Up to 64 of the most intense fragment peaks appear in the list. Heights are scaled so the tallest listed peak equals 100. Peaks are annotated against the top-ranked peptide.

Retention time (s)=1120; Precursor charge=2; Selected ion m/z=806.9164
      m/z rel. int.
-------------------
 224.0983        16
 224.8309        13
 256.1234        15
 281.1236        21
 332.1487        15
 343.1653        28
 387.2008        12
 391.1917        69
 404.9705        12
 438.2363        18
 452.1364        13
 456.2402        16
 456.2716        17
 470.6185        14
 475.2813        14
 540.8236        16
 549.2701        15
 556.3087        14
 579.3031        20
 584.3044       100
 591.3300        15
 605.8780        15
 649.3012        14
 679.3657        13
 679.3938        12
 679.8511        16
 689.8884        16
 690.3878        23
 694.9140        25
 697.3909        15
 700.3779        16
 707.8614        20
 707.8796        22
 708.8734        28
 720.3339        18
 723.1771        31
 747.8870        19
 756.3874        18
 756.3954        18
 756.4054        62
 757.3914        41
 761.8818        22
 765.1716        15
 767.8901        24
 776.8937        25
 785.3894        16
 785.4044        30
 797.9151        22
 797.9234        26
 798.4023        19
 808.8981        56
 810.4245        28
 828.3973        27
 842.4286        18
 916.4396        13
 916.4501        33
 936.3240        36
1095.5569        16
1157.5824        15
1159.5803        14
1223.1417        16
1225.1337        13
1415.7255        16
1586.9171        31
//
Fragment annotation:
y3 +RES 391.19
y7 916.45
y9 +QL 1157.58
y9^2+ 579.30
y11^2+ +SI 679.37
y12^2+ +G 707.86
y13^2+ +P 756.40
b4 343.17
b5 +I 456.24
b6 +Q 584.30
b7 +L 697.39
b12^2+ 689.89
y13-NH3^2+ 747.89
b5-H2O 438.24
b8-H2O 842.43
a6 556.31
prec-H2O^2+ 797.92
prec-NH3^2+ 798.40
b12^2+ iso1 690.39
Top hit: TPGSIQLYYAKRES - secure, 99%
Elemental formula: C72H113N19O23 | Theoretical neutral mass: 1611.8257 Da | Precursor mass error: -4.6 ppm | Share of listed intensity explained: 34% | Cleavages seen: 9 of 13 | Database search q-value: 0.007 | Species: Mus musculus

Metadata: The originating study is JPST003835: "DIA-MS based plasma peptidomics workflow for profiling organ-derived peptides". Species: Mus musculus. The workflow contained no protease digestion step. The peptides were measured on timsTOF HT.